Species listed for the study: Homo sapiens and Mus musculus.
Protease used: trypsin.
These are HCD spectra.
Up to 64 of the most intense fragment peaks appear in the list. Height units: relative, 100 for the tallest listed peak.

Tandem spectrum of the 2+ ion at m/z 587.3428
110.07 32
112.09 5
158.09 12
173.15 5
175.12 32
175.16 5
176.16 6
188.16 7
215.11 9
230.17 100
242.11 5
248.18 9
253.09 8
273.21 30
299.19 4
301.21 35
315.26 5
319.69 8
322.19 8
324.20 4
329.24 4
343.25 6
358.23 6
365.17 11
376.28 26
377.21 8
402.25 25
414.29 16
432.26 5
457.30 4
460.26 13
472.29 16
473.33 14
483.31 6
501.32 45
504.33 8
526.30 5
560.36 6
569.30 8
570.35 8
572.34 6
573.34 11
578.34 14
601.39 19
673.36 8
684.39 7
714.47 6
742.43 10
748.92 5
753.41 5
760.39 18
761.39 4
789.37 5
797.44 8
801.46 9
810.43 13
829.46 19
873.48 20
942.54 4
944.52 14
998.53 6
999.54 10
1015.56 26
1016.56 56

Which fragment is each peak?
y1 = 175.12, y4 = 432.26, y7 = 673.36, y8 = 760.39, y9 = 873.48, b1 = 301.21, b2 = 414.29, b3 = 501.32, b6 = 742.43, b7 = 829.46, b8 = 942.54, y1-NH3 = 158.09, y2-NH3 = 215.11, y6-NH3 = 569.30, b3-H2O = 483.31, b4-H2O = 570.35, a1 = 273.21, a3 = 473.33, a7 = 801.46, precursor-H2O++ = 578.34, SPG internal = 242.11, imm R-NH3 = 112.09, cleaved tag = 230.17

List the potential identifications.
[TMT6plex]-ALSSPGSLGR, probability 99%